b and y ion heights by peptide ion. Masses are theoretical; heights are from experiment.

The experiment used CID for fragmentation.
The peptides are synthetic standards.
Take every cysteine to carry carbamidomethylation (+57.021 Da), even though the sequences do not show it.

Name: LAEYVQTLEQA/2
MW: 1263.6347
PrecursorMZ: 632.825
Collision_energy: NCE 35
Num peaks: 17
185.128 20 b2
218.114 90 y2
314.171 90 b3
347.156 170 y3
460.240 190 y4
477.234 160 b4
561.288 899 y5
576.303 809 b5
689.346 889 y6
704.361 999 b6
788.415 220 y7
805.409 230 b7
918.493 450 b8
951.478 110 y8
1047.536 380 b9
1080.521 10 y9
1175.594 10 b10

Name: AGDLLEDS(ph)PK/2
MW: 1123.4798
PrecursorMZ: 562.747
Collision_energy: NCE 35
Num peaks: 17
244.093 460 b3
328.120 20 y5++
357.177 320 b4
411.164 220 y3
441.204 90 y7++
470.261 659 b5
498.718 270 y8++
526.191 410 y4
527.229 250 y9++
599.304 190 b6
655.233 759 y5
714.330 150 b7
768.318 999 y6
881.402 270 y7
978.382 90 b9
996.429 90 y8
1053.450 30 y9

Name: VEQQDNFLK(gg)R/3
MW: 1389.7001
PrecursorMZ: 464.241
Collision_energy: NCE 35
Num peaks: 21
175.119 80 y1
209.132 10 y2++
229.118 500 b2
265.674 90 y3++
339.208 200 y4++
357.177 130 b3
396.230 210 y5++
417.257 669 y2
453.743 140 y6++
485.235 70 b4
517.773 190 y7++
530.341 739 y3
581.802 999 y8++
600.262 150 b5
608.801 40 b9++
646.323 350 y9++
677.409 150 y4
714.305 230 b6
791.452 30 y5
861.374 140 b7
906.479 20 y6

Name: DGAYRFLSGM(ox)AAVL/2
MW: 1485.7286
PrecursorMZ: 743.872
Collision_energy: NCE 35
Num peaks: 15
231.170 20 y2
563.257 30 b5
577.301 30 y6
593.271 50 b11++
622.329 60 y11++
628.790 490 b12++
657.847 10 y12++
664.333 200 y7
678.324 999 b13++
823.410 130 b7
910.442 50 b8
924.486 20 y9
1114.499 40 b10
1185.536 20 b11
1256.573 100 b12

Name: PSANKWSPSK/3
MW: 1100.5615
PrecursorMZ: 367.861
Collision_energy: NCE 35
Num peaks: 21
147.113 90 y1
185.092 110 b2
209.618 30 y4++
234.145 60 y2
249.637 20 b5++
256.129 30 b3
302.658 240 y5++
331.198 300 y3
342.677 270 b6++
386.193 60 b7++
418.230 480 y4
423.727 100 y7++
434.719 40 b8++
459.246 490 y8++
478.235 210 b9++
498.267 290 b5
502.762 999 y9++
604.309 210 y5
684.346 20 b6
732.404 20 y6
771.378 30 b7

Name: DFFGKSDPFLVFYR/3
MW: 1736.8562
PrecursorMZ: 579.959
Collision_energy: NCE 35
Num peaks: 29
175.119 20 y1
243.129 10 y3++
263.103 20 b2
292.663 150 y4++
338.182 200 y2
349.205 180 y5++
399.177 10 b7++
410.171 30 b3
422.739 10 y6++
447.703 60 b8++
467.193 20 b4
471.266 310 y7++
485.251 999 y3
521.237 150 b9++
528.779 30 y8++
572.295 50 y9++
584.319 30 y4
595.287 20 b5
627.314 400 b11++
682.320 40 b6
697.403 300 y5
700.848 200 b12++
782.380 40 b13++
797.346 140 b7
844.472 20 y6
894.399 40 b8
941.524 20 y7
1041.468 150 b9
1154.552 100 b10